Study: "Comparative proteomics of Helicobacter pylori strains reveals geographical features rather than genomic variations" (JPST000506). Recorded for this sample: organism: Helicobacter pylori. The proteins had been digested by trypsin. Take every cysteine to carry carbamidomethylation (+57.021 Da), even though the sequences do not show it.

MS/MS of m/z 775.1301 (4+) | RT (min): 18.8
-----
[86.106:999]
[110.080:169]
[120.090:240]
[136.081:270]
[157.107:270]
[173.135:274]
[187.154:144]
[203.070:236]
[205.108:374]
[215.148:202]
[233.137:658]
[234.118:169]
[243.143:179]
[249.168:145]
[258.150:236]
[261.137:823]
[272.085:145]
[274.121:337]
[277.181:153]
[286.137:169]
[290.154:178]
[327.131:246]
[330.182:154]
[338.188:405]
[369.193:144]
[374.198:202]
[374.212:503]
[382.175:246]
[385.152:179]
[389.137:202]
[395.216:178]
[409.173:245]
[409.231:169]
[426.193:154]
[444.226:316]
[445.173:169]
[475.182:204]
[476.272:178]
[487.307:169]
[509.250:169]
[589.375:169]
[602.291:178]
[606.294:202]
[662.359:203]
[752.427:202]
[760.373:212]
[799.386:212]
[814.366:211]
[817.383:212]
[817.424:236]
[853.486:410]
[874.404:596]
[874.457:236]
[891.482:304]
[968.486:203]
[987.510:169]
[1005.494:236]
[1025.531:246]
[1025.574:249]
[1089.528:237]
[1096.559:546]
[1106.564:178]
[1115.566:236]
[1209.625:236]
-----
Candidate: TMPYILEGGSIESDGAGSILTNTQCLLEK
Match confidence: about even
Annotation: y(2)-H2O = 258.150, b(5) = 606.294, y(5) = 662.359, y(7)-NH3 = 874.457, y(7) = 891.482, y(18)++ = 968.486, y(8)-H2O = 987.510, y(8) = 1005.494, y(9)-NH3 = 1089.528, y(9) = 1106.564